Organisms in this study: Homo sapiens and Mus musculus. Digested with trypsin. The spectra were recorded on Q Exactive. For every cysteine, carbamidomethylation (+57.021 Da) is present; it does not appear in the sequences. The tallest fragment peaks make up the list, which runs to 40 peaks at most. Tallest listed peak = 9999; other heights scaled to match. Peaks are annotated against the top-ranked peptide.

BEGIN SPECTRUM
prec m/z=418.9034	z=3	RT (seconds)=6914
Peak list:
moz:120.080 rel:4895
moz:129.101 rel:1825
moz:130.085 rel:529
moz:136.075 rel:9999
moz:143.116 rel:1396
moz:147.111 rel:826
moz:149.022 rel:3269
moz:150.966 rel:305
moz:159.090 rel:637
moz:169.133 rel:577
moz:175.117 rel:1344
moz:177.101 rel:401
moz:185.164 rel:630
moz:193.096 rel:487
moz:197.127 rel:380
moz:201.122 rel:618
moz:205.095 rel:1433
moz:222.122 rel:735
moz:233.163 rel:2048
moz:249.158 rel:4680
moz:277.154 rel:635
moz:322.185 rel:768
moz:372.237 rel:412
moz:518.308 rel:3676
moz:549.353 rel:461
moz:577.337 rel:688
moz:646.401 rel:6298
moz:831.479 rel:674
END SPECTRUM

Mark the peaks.
120.080: imm(F); 129.101: y1-H2O; 130.085: y1-NH3; 136.075: imm(Y); 147.111: y1; 169.133: int(PV-CO); 177.101: int(FG-CO); 197.127: int(PV); 205.095: int(FG); 249.158: a2; 277.154: b2; 549.353: y4; 646.401: y5; 831.479: y7

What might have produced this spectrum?
YLFGQPVFRK - 98%

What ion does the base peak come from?
m/z 136.075 is due to imm(Y), that is, the immonium ion of tyrosine.

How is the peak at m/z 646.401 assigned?
mz=646.401; ion=y5; description=the last 5 residues (PVFRK), charge 1+

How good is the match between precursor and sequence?
-3.0 ppm, based on a calculated m/z of 418.9046.

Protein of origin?
Sodium/calcium exchanger 1 (SLC8A1, P32418, Homo sapiens), residues 654 to 663.